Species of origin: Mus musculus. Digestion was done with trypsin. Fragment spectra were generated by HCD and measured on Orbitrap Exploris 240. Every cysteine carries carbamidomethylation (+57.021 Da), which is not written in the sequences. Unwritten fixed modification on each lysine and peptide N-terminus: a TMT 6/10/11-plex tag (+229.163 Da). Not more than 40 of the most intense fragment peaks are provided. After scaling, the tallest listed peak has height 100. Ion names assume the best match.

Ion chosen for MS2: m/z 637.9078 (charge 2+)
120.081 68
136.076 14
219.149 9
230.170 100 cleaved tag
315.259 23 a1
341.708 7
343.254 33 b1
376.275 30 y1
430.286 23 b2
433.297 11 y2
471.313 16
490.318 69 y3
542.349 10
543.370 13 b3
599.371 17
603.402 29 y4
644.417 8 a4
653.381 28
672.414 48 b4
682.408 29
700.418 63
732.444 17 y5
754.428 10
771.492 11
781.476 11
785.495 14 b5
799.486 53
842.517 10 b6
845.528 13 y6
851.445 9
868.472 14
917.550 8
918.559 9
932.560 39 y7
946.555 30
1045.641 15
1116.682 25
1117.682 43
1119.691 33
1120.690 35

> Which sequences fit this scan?
1. LSLELGGK | 0.99
Probably mixed in: LQAGTVFVNTYNK [z=3] - b2 471.313, b3 542.349, b4 599.371, y3 653.381, b5 700.418, y4 754.428, b6 799.486, y5 868.472, b7 946.555